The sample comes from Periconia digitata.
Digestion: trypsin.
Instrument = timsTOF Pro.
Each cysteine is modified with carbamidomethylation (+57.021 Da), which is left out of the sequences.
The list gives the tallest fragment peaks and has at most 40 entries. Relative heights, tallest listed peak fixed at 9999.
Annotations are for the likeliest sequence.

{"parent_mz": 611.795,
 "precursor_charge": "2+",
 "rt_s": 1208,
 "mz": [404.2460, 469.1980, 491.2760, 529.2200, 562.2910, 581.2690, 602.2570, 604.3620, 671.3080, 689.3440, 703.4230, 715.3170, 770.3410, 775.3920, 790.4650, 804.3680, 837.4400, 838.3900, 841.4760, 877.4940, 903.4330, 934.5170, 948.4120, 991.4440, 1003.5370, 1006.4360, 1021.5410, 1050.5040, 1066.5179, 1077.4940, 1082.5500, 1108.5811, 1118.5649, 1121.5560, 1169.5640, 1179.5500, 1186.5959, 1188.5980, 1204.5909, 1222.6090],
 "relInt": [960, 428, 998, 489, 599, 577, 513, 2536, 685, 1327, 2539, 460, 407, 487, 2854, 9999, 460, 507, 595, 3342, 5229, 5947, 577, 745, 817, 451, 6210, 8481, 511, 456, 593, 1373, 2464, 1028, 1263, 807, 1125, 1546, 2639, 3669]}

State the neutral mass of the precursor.
Multiplying (m/z − 1.00728) by 2 gives a neutral mass of 1221.575 Da.

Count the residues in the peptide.
11 residues long.

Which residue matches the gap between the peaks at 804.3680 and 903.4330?
Observed 99.0650, residue mass 99.0684, matched to valine (V).

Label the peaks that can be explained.
689.3440 y6, 804.3680 y7 +D, 903.4330 y8 +V, 1050.5040 y9 +F, 1121.5560 y10 +A

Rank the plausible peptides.
TAFVDQGLDEK
Confidence: very high

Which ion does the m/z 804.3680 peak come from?
The m/z 804.3680 peak is y7, meaning the last 7 residues (DQGLDEK), charge 1+.

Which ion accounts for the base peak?
The signal at m/z 804.3680 is annotated y7: the last 7 residues (DQGLDEK), charge 1+.

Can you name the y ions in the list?
y6, y7, y8, y9 and y10.

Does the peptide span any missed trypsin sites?
Zero missed sites.